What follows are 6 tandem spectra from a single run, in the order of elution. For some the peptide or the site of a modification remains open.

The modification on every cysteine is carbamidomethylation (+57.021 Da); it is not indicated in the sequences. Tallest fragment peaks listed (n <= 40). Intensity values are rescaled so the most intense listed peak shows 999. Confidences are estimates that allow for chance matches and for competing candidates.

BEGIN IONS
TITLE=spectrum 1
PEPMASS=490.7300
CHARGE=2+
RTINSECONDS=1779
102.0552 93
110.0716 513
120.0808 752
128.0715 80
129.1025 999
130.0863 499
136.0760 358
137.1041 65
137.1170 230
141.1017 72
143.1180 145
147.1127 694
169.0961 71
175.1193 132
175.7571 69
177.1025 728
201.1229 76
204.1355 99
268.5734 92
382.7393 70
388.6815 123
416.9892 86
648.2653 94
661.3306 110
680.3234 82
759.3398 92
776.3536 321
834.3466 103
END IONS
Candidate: M[Oxidation]GDWSALGK
Confidence in the match: 90%
Other possibilities: -
Chemical formula: C42H65N11O14S
Intensity explained: 35%
Source protein: Gap junction alpha-1 protein (GJA1, P17302)
Position in protein: 1-9
Precursor neutral mass: 979.445 Da
Explained peaks:
y1	147.11
y2	204.14
b8	834.35
y1-H2O	129.10
y1-NH3	130.09

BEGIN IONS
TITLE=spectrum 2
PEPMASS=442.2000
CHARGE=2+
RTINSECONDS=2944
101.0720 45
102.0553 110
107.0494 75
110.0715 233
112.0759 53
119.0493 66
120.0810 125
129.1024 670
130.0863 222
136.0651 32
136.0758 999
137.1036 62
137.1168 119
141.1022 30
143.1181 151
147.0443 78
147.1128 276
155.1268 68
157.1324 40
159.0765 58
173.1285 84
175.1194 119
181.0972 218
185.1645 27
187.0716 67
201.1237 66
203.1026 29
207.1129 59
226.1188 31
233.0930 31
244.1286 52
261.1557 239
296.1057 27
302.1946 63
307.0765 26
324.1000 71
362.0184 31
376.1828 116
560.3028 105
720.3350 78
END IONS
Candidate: YCALN[Deamidated]NK
Confidence in the match: 90%
Other possibilities: -
Chemical formula: C37H58N10O13S
Intensity explained: 57%
Source protein: GTPase IMAP family member 4 (GIMAP4, Q9NUV9)
Position in protein: 186-192
Precursor neutral mass: 882.385 Da
Explained peaks:
y1	147.11
y2	261.16
y3	376.18
y5	560.30
y6	720.34
b2	324.10
y1-H2O	129.10
y1-NH3	130.09
y2-NH3	244.13
a2	296.11
Y immonium	136.08

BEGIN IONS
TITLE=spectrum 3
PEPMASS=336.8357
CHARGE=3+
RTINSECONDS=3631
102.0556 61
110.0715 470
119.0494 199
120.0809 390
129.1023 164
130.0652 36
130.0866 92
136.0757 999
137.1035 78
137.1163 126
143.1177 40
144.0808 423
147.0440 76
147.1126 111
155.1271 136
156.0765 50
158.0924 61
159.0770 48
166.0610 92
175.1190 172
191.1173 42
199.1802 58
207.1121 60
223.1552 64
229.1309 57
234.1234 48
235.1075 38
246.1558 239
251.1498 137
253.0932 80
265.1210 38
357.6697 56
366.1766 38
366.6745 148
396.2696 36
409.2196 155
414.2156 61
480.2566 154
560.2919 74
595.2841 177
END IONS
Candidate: YLHN[Deamidated]AYAR
Confidence in the match: 99%
Other possibilities: -
Chemical formula: C46H65N13O13
Intensity explained: 56%
Source protein: Chloride intracellular channel protein 2 (CLIC2, O15247)
Position in protein: 215-222
Precursor neutral mass: 1007.485 Da
Explained peaks:
y1	175.12
y2	246.16
y3	409.22
y4	480.26
y5	595.28
y6²⁺	366.67
b3	414.22
b4²⁺	265.12
y1-NH3	158.09
y2-NH3	229.13
int AY-CO	207.11
int LH-CO	223.16
int AY	235.11
int LH	251.15
int HN[Deamidated]	253.09
int LHN[Deamidated]	366.18
H immonium	110.07
Y immonium	136.08

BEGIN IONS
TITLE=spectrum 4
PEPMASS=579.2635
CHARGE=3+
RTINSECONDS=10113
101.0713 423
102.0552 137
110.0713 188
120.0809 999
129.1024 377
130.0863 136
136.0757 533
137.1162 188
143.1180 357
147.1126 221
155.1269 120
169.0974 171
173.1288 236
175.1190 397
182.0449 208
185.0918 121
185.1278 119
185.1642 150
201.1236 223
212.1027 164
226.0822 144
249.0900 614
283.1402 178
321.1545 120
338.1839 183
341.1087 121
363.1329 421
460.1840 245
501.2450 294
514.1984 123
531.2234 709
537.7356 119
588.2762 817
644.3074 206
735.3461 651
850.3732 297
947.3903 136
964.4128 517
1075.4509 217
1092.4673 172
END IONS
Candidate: M[Oxidation]TNPAIQNDFSYYR
Confidence in the match: 99%
Other possibilities: -
Chemical formula: C76H110N20O25S
Intensity explained: 76%
Source protein: CYFIP-related Rac1 interactor B (CYRIB, Q9NUQ9)
Position in protein: 147-160
Precursor neutral mass: 1734.769 Da
Explained peaks:
y1	175.12
y2	338.18
y3	501.25
y4	588.28
y5	735.35
y6	850.37
y7	964.41
y8	1092.47
b2	249.09
b3	363.13
b4	460.18
b5	531.22
b6	644.31
y2-NH3	321.15
y7-NH3	947.39
y8-NH3	1075.45
y8-H2O²⁺	537.74
b2-CH4SO	185.09
b5-NH3	514.20
int PA	169.10
int AI	185.13
int NP	212.10
int NPA	283.14
Q immonium	101.07
F immonium	120.08
Y immonium	136.08

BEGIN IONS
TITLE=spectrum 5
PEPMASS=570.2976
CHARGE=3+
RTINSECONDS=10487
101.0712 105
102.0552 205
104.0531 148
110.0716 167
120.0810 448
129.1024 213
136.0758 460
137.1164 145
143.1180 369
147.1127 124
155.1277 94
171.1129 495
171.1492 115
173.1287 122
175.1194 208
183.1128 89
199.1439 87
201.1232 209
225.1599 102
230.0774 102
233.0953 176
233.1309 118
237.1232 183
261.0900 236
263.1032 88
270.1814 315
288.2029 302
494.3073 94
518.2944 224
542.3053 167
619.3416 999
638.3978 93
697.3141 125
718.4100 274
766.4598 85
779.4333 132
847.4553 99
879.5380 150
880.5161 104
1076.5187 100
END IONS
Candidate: VAVVTYN[Deamidated]NEVTTEIR
Confidence in the match: 55%
Other possibilities: VAVVTYNN[Deamidated]EVTTEIR, probability 45%
These differ only in where the modification sits.
Source protein: Collagen alpha-3(VI) chain (COL6A3, P12111)
Position in protein: 2445-2459
Precursor neutral mass: 1707.871 Da
Explained peaks under the best match:
y1	175.12
y2	288.20
y4	518.29
y5	619.34
y6	718.41
y7	847.46
y9	1076.52
b2	171.11
b3	270.18
a2	143.12
int VV-CO	171.15
int VT-CO	173.13
int VT-H2O	183.11
int VV	199.14
int VT	201.12
int N[Deamidated]N	230.08
E immonium	102.06
Y immonium	136.08

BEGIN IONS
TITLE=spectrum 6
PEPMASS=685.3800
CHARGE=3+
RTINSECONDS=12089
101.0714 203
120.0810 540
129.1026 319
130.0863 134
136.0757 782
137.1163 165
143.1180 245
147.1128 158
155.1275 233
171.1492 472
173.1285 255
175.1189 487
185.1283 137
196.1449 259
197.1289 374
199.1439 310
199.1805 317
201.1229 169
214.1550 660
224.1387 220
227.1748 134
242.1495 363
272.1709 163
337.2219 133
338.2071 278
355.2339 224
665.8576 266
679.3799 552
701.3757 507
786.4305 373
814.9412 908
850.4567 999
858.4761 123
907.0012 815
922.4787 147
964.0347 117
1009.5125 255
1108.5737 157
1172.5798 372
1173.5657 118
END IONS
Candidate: QLLAGGIAGAVSRTSTAPLDR
Confidence in the match: 90%
Other possibilities: -
Chemical formula: C87H152N28O29
Intensity explained: 56%
Source protein: Mitochondrial adenyl nucleotide antiporter SLC25A24 (SLC25A24, Q6NUK1)
Position in protein: 197-217
Precursor neutral mass: 2053.118 Da
Explained peaks:
y1	175.12
y13²⁺	665.86
y14²⁺	701.38
y16²⁺	786.43
y17²⁺	814.94
y18²⁺	850.46
y19²⁺	907.00
b2	242.15
b3	355.23
b2-H2O	224.14
b3-H2O	337.22
b3-NH3	338.21
a1	101.07
a2	214.16
parent-H2O³⁺	679.38
int LA	185.13
int LL-CO	199.18
int LL	227.17

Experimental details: The sample is from Homo sapiens. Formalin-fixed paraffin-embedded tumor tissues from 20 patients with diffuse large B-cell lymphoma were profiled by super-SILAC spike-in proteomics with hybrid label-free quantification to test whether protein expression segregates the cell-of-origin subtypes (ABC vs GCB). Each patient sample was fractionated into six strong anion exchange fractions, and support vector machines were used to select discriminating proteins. Sample conditions: material: formalin-fixed paraffin-embedded tumor tissue; clinical group: diffuse large B-cell lymphoma; mixed: patient tumor and super-SILAC cell line standard; extract: tryptic peptides, strong anion exchange fractionation. Proteins were cut into peptides with trypsin. Fragmentation | HCD.